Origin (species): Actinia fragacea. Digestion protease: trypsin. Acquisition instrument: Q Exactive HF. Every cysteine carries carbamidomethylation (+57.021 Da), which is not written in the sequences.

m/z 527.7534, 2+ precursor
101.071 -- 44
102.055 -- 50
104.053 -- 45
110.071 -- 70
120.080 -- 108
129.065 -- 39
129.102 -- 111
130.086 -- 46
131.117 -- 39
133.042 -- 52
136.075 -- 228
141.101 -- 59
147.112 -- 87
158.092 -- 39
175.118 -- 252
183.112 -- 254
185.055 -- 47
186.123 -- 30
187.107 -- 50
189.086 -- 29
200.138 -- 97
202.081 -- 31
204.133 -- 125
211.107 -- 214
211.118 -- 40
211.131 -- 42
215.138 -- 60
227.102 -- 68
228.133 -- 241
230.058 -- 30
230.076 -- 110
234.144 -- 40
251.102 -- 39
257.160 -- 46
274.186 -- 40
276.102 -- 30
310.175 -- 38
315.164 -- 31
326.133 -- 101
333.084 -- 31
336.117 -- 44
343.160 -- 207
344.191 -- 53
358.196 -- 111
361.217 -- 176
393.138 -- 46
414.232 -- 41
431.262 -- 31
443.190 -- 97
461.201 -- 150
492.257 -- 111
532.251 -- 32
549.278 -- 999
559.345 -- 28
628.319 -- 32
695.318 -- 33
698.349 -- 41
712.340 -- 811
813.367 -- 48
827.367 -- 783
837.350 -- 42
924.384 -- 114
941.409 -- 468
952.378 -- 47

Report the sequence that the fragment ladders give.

Precursor m/z 527.7534, charge 2+, neutral mass 1053.492 Da.

y series | from C-terminus | start H2O + H+ (19.018):
y1 175.118: +156.100 = R
y2 274.186: +99.068 = V
y3 361.217: +87.031 = S
y4 492.257: +131.040 = M
y5 549.278: +57.021 = G
y6 712.340: +163.062 = Y
y7 827.367: +115.027 = D
y8 941.409: +114.042 = N
The gap from the last y ion to the whole peptide (MH+) is 113.09, which corresponds to L/I

b ions: N-terminus first, starting mass one proton (1.007):
b2 228.133: +227.126 = a gap (could be A + R, or L/I + N, or Q + V, in either order)
b3 343.160: +115.027 = D

The spectrum matches LNDYGMSVR, whose calculated mass is 1053.491 Da. Caveat: nothing in these steps tells L from I.

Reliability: near certain, 99%
Marked peaks: {"175.118": "y1", "274.186": "y2", "361.217": "y3", "492.257": "y4", "549.278": "y5", "712.340": "y6", "827.367": "y7", "941.409": "y8", "228.133": "b2", "343.160": "b3", "158.092": "y1-NH3", "257.160": "y2-NH3", "344.191": "y3-NH3", "532.251": "y5-NH3", "695.318": "y6-NH3", "924.384": "y8-NH3", "211.107": "b2-NH3", "326.133": "b3-NH3", "200.138": "a2", "315.164": "a3", "187.107": "int. SV", "202.081": "int. ND-CO", "230.076": "int. ND", "276.102": "int. GMS", "336.117": "int. DYG", "393.138": "int. NDY", "104.053": "imm M", "136.075": "imm Y"}